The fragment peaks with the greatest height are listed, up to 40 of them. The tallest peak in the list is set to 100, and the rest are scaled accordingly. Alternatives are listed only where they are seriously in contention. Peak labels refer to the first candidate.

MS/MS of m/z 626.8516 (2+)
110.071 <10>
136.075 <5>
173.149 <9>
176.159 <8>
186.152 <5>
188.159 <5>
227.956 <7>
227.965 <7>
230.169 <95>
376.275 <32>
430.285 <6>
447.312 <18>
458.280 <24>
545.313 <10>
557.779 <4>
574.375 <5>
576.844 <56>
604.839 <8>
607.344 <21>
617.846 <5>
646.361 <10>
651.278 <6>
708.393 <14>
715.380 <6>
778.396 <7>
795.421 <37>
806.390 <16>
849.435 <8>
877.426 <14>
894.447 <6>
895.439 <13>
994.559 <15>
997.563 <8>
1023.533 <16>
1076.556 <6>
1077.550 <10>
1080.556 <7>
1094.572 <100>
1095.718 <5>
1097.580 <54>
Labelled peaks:
| m/z | ion |
|---|---|
| 376.275 | y1 +K[+229.1629] |
| 447.312 | y2 +A |
| 607.344 | y3 +C[+57.0215] |
| 708.393 | y4 +T |
| 545.313 | b3 +[+229.1629]-ESV |
| 646.361 | b4 +T |
| 806.390 | b5 +C[+57.0215] |
| 877.426 | b6 +A |
| 430.285 | y2-NH3 |
| 778.396 | a5 |
| 849.435 | a6 |
| 617.846 | precursor-H2O^2+ |
| 230.169 | cleaved tag |
Ranked matches:
1. [+229.1629]-ESVTC[+57.0215]AK[+229.1629] - 0.55
2. [+229.1629]-EVSTC[+57.0215]AK[+229.1629] - 0.40
Observed mass: 1251.689 Da

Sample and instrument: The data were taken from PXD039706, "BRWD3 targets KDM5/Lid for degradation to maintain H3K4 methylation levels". The analysed material came from Drosophila melanogaster. Sample conditions: material: embryos; time: 18-24 h after egg laying; extract: anti-HA immunoprecipitation; mixed conditions: BRWD3-HA IP and Oregon-R control IP, 3 replicates each. Digestion of the proteins employed trypsin. Instrument and fragmentation method: Orbitrap Fusion, HCD.